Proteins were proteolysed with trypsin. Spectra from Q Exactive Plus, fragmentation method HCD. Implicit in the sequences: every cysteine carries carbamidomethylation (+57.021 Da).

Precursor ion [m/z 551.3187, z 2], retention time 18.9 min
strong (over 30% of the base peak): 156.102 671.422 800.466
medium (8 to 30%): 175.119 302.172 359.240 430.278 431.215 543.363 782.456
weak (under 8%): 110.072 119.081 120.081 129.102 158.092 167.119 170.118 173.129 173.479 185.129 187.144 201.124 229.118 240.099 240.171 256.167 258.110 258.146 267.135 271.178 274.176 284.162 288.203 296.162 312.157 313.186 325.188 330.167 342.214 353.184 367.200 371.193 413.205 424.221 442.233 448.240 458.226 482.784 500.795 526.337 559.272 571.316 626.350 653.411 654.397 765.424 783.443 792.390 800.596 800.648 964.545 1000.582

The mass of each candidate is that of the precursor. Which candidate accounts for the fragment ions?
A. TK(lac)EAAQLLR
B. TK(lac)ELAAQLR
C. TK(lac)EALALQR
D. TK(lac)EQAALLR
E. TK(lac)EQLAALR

It's E: TK(lac)EQLAALR.

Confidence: strong
Interpreted peaks: 175.119 (y(1)); 288.203 (y(2)); 359.240 (y(3)); 430.278 (y(4)); 543.363 (y(5)); 671.422 (y(6)); 800.466 (y(7)); 1000.582 (y(8)); 500.795 (y(8) 2+); 302.172 (b(2)); 431.215 (b(3)); 559.272 (b(4)); 158.092 (y(1)-NH3); 271.178 (y(2)-NH3); 342.214 (y(3)-NH3); 526.337 (y(5)-NH3); 654.397 (y(6)-NH3); 782.456 (y(7)-H2O); 783.443 (y(7)-NH3); 284.162 (b(2)-H2O); 413.205 (b(3)-H2O); 274.176 (a(2)); 185.129 (LA internal); 240.099 (EQ-H2O internal); 256.167 (LAA internal); 258.110 (EQ internal); 312.157 (K(lac)E-H2O internal); 313.186 (QLA internal); 330.167 (K(lac)E internal); 353.184 (EQL-H2O internal); 371.193 (EQL internal); 442.233 (EQLA internal); 458.226 (K(lac)EQ internal)